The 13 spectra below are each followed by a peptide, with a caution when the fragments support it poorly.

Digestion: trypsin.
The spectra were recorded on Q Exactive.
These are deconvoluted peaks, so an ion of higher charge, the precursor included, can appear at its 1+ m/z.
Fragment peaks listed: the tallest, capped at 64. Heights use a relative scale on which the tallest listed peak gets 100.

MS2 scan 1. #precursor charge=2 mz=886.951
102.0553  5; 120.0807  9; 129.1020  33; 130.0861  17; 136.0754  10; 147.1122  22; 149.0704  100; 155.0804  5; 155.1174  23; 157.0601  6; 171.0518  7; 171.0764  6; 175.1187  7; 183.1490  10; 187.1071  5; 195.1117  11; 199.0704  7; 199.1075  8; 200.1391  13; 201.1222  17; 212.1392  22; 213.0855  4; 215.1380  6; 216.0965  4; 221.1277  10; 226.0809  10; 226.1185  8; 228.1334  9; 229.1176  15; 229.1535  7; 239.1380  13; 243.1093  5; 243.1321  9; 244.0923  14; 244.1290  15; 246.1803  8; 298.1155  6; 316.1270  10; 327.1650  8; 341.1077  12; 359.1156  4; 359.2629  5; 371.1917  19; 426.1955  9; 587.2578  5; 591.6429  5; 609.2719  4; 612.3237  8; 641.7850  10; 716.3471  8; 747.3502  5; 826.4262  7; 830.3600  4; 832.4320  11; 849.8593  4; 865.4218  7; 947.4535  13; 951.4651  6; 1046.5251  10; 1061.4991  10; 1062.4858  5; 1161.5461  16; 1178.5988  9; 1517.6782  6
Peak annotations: nothing assigned
Best candidate: no confident match

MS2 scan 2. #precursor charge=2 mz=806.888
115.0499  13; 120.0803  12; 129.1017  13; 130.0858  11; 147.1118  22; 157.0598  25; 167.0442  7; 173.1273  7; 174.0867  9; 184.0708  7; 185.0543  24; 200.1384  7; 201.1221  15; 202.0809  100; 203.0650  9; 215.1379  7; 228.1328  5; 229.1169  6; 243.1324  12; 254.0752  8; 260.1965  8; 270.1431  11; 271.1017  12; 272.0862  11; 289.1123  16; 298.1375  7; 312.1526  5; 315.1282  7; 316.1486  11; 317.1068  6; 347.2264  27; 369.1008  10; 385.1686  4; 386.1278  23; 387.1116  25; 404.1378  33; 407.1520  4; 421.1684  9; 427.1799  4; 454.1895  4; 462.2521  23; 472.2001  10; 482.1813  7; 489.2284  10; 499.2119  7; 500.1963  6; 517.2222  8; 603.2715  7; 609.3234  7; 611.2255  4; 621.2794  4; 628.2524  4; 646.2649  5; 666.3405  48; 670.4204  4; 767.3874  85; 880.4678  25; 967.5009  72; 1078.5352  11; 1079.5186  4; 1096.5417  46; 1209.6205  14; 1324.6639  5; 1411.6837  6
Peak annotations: nothing assigned
Best candidate: no reliable match

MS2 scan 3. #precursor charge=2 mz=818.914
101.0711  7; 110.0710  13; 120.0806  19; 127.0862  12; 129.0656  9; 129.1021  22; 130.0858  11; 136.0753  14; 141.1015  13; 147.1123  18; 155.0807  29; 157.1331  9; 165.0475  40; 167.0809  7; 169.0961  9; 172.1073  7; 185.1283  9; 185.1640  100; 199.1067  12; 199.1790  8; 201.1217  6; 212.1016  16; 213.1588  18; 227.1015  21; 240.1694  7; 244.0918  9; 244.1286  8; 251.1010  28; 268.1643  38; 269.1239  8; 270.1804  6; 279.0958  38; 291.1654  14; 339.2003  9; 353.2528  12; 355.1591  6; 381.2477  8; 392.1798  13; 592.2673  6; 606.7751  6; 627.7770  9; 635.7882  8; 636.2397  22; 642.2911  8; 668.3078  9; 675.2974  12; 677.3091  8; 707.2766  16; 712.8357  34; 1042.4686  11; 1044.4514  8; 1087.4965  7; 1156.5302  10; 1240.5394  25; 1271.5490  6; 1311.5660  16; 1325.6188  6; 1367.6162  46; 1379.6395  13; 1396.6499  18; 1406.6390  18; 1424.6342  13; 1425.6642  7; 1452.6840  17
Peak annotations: nothing assigned
Best candidate: no reliable match

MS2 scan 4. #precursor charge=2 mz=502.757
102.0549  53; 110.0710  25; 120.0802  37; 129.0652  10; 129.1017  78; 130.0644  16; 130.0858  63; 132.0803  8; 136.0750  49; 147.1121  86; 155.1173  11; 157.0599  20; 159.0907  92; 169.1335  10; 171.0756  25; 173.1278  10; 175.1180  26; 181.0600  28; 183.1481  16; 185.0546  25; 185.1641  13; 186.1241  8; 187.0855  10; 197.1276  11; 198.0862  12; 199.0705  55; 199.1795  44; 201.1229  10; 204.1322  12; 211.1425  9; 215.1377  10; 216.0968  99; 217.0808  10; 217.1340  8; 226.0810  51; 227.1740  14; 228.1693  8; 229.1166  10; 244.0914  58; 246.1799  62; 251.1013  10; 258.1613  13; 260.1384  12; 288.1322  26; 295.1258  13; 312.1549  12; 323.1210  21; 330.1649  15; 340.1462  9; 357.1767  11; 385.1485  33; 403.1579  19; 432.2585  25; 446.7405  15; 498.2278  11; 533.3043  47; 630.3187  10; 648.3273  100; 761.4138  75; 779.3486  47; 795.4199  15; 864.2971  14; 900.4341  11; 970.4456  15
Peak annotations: 147.1121 is y1 | 246.1799 is y2 | 432.2585 is y3 | 533.3043 is y4 | 648.3273 is y5 | 761.4138 is y6 | 244.0914 is b2 | 357.1767 is b3 | 129.1017 is y1-H2O | 130.0858 is y1-NH3 | 228.1693 is y2-H2O | 630.3187 is y5-H2O | 226.0810 is b2-H2O | 340.1462 is b3-NH3 | 216.0968 is a2 | 199.0705 is int DT-H2O | 201.1229 is int LD-CO | 217.0808 is int DT | 229.1166 is int LD | 260.1384 is int TW-CO | 288.1322 is int TW | 312.1549 is int LDT-H2O | 330.1649 is int LDT | 385.1485 is int DTW-H2O | 403.1579 is int DTW | 102.0549 is Imm-E | 159.0907 is Imm-W
Best candidate: NELDTWVK
Confidence in the match: 95%
Modified residues: none; Share of listed intensity explained: 63%; Bond coverage: 6 of 7

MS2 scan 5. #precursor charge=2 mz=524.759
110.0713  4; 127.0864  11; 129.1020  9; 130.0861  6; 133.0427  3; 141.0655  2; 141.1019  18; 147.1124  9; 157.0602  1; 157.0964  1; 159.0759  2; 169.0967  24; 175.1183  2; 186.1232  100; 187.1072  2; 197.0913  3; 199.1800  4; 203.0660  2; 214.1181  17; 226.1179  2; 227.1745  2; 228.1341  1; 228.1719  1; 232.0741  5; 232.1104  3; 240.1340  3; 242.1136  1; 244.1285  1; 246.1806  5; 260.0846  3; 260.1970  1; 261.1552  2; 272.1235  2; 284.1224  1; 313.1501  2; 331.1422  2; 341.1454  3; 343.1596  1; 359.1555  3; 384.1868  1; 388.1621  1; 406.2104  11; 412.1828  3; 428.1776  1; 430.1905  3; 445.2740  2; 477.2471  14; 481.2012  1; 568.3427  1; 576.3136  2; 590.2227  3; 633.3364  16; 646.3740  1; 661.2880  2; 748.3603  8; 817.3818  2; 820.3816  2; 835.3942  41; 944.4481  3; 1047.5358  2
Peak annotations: 147.1124 is y1 | 246.1806 is y2 | 406.2104 is y3 | 477.2471 is y4 | 576.3136 is y5 | 633.3364 is y6 | 748.3603 is y7 | 835.3942 is y8 | 214.1181 is b2 | 129.1020 is y1-H2O | 130.0861 is y1-NH3 | 228.1719 is y2-H2O | 817.3818 is y8-H2O | 197.0913 is b2-NH3 | 284.1224 is b3-NH3 | 186.1232 is a2 | 157.0964 is int GV | 169.0967 is int VS-H2O | 187.1072 is int VS | 203.0660 is int SD | 228.1341 is int GVA | 232.0741 is int AC(+57.02) | 260.0846 is int SDG | 272.1235 is int DGV | 331.1422 is int VAC(+57.02) | 343.1596 is int DGVA | 359.1555 is int VSDG | 388.1621 is int GVAC(+57.02) | 133.0427 is Imm-C(cam)
Best candidate: NVSDGVAC(+57.02)VK
Confidence in the match: 99%
Modified residues: carbamidomethylation on C8; Share of listed intensity explained: 77%; Bond coverage: 8 of 9

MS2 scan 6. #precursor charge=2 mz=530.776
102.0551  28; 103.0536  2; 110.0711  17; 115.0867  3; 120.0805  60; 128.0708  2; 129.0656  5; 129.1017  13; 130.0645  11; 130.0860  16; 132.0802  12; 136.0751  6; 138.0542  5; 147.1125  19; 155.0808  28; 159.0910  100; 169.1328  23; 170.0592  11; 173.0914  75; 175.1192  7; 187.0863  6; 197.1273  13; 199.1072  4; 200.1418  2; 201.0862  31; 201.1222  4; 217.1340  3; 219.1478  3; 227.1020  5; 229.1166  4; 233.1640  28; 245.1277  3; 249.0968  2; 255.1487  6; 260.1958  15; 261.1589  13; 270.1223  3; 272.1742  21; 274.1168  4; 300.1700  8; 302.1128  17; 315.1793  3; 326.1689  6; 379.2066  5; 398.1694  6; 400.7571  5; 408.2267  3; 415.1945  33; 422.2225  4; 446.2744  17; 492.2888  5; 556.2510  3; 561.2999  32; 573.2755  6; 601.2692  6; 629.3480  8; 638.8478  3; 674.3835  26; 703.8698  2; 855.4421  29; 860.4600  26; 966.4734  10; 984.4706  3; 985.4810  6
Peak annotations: 147.1125 is y1 | 260.1958 is y2 | 446.2744 is y3 | 561.2999 is y4 | 674.3835 is y5 | 860.4600 is y6 | 201.0862 is b2 | 129.1017 is y1-H2O | 130.0860 is y1-NH3 | 422.2225 is y6-NH3^2 | 173.0914 is a2 | 201.1222 is int ID-CO | 229.1166 is int ID | 272.1742 is int WI-CO | 274.1168 is int DW-CO | 300.1700 is int WI | 302.1128 is int DW | 415.1945 is int WID | 102.0551 is Imm-E | 159.0910 is Imm-W
Best candidate: AEWIDWIK
Confidence in the match: 95%
Modified residues: none; Share of listed intensity explained: 56%; Bond coverage: 6 of 7

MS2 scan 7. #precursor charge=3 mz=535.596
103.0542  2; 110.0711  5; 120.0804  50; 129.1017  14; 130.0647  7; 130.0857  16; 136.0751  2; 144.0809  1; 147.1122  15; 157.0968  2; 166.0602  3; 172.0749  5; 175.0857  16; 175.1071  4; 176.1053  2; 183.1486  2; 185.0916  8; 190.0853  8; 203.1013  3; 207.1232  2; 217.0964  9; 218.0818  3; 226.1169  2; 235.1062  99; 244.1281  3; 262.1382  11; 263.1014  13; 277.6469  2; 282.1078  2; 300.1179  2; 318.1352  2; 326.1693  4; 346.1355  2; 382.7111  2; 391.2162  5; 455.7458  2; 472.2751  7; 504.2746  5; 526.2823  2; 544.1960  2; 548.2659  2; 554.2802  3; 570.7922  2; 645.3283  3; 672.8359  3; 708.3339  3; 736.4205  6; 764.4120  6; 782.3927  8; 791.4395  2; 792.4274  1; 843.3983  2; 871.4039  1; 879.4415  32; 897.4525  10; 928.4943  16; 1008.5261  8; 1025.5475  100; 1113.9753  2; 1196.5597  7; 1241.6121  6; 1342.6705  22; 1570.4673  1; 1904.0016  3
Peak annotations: nothing assigned
Best candidate: no peptide assigned

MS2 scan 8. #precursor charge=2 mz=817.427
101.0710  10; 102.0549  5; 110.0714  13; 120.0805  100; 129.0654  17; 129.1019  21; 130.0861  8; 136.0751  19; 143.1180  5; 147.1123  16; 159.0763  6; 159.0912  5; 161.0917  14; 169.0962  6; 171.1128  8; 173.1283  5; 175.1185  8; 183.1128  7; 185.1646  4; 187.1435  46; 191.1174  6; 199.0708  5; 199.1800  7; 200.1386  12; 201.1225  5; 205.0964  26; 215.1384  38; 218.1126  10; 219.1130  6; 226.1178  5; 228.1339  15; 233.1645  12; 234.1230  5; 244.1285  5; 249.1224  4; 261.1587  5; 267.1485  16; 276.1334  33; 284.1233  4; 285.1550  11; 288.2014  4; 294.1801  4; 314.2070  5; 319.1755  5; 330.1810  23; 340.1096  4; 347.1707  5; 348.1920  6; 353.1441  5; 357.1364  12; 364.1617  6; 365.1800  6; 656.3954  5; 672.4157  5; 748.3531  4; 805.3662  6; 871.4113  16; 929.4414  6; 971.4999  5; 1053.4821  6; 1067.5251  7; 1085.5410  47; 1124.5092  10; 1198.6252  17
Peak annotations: nothing assigned
Best candidate: not identified

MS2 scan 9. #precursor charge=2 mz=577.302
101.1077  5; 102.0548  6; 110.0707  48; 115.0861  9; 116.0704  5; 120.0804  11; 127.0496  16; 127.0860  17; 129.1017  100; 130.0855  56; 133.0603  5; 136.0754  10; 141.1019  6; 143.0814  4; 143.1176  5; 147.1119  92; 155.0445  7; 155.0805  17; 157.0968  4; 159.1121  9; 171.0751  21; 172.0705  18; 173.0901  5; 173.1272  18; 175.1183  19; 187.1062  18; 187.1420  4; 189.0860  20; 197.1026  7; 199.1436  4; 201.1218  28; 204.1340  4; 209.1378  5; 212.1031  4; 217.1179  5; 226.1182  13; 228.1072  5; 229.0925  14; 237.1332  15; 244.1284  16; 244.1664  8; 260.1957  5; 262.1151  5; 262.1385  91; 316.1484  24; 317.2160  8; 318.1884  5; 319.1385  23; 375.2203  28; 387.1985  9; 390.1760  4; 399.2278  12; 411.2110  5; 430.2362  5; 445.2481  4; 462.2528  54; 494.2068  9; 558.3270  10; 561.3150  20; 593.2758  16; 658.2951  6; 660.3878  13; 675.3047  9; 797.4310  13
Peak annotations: 147.1119 is y1 | 262.1385 is y2 | 375.2203 is y3 | 462.2528 is y4 | 561.3150 is y5 | 660.3878 is y6 | 399.2278 is y7^2 | 172.0705 is b2 | 229.0925 is b3 | 494.2068 is b5 | 593.2758 is b6 | 129.1017 is y1-H2O | 130.0855 is y1-NH3 | 244.1284 is y2-H2O | 155.0445 is b2-NH3 | 159.1121 is int VS-CO | 173.1272 is int SL-CO | 187.1062 is int VS | 199.1436 is int VV | 201.1218 is int SL | 209.1378 is int HV-CO | 237.1332 is int HV | 316.1484 is int SLD | 101.1077 is Imm-K | 110.0707 is Imm-H
Best candidate: GNGQHVVSLDK
Confidence in the match: 99%
Modified residues: none; Share of listed intensity explained: 68%; Bond coverage: 9 of 10

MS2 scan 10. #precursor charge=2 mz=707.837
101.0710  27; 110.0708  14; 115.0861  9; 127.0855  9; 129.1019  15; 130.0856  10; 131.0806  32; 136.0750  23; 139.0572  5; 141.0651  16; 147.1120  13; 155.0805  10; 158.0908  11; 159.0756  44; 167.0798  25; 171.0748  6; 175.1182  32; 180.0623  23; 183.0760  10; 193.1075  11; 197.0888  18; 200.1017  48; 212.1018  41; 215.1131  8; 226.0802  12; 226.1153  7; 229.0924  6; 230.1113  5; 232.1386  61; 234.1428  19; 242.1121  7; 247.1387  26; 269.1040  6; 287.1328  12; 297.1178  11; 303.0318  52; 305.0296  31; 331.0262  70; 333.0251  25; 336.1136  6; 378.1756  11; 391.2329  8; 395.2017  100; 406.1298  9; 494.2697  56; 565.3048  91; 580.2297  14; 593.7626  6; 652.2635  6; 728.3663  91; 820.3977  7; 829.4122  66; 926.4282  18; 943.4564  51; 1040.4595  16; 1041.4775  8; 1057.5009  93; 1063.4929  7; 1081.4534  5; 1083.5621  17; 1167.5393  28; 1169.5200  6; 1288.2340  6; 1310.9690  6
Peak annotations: nothing assigned
Best candidate: none found

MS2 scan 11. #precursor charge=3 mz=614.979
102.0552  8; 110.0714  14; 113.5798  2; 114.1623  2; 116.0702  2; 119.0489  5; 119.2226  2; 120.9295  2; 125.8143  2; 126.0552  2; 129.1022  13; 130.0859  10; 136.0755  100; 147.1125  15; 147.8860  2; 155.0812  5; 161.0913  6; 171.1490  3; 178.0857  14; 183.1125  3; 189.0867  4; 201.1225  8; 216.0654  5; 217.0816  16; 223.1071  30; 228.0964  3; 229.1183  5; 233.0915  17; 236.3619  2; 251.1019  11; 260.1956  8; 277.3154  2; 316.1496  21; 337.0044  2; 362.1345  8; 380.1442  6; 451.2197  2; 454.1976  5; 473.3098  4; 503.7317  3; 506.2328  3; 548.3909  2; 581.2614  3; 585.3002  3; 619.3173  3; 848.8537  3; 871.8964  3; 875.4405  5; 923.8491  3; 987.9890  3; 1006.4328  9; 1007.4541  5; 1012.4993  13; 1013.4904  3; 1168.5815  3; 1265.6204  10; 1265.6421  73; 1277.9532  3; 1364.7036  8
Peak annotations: nothing assigned
Best candidate: unknown

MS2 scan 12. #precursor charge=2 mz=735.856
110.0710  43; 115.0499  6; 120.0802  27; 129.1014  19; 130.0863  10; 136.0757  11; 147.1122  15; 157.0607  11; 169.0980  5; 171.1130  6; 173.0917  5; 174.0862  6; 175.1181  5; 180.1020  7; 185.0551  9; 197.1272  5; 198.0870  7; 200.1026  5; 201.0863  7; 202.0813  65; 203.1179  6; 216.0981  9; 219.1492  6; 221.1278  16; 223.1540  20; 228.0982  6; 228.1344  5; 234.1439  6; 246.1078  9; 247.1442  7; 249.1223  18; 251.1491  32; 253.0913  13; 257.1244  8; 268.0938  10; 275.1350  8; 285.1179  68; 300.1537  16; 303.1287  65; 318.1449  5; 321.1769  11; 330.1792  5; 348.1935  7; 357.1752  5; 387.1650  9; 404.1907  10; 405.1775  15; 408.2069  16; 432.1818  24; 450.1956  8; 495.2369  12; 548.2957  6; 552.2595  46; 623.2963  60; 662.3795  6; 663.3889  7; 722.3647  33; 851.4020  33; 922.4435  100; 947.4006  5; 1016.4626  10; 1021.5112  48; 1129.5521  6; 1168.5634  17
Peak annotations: 147.1122 is y1 | 1021.5112 is y9 | 202.0813 is b2 | 303.1287 is b3 | 450.1956 is b4 | 129.1014 is y1-H2O | 130.0863 is y1-NH3 | 185.0551 is b2-NH3 | 285.1179 is b3-H2O | 432.1818 is b4-H2O | 174.0862 is a2 | 275.1350 is a3 | 120.0802 is Imm-F
Best candidate: NSTFGSKSEEEKK
Confidence in the match: 65%

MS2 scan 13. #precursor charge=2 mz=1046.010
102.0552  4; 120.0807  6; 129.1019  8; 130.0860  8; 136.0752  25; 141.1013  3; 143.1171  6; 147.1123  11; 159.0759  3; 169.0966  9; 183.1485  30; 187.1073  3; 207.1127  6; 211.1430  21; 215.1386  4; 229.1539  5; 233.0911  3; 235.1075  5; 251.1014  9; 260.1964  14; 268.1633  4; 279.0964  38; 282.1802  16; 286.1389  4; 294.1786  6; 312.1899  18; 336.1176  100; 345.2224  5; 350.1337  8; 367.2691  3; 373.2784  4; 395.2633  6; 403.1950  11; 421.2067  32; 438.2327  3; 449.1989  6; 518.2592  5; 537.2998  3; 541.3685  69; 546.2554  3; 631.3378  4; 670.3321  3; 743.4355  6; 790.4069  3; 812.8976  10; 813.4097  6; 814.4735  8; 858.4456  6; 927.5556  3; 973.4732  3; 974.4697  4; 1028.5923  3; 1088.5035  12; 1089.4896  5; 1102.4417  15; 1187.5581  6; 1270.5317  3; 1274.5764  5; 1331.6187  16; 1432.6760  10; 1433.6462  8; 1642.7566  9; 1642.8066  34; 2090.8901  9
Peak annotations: nothing assigned
Best candidate: no reliable match